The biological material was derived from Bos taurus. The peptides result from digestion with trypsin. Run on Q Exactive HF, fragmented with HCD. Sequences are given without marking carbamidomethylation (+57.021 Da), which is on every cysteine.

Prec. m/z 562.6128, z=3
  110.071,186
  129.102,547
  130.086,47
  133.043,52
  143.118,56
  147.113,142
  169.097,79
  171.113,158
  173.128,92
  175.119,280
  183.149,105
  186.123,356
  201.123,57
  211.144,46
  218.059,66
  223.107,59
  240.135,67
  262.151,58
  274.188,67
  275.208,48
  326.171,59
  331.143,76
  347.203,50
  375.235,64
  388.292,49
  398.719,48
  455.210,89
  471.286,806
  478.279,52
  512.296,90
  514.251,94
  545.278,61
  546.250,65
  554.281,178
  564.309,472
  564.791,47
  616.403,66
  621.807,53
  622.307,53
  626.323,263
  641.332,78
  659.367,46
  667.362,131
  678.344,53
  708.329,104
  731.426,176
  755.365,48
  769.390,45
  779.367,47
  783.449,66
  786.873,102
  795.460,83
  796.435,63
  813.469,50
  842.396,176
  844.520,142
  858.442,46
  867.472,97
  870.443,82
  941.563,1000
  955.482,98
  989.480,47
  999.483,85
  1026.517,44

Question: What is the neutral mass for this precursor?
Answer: Evaluating 3 × (m/z − 1.00728) gives 1684.817 Da.

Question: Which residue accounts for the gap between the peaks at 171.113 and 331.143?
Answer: The residue matching the gap of 160.030 is cysteine (C) with carbamidomethylation, residue mass 160.031.

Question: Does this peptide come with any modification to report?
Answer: No modifications to list.

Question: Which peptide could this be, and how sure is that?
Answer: LGCLDKETQEHLSR (99%)

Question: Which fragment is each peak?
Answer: 175.119 [y1], 262.151 [y2], 375.235 [y3], 512.296 [y4], 641.332 [y5], 769.390 [y6], 870.443 [y7], 999.483 [y8], 621.807 [y10²⁺], 678.344 [y11²⁺], 786.873 [y13²⁺], 171.113 [b2], 331.143 [b3], 514.251 [b9-H2O²⁺], 143.118 [a2], 110.071 [imm H], 133.043 [imm C(cam)], 622.307 [y10²⁺+i]

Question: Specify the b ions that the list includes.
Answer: b2 and b3.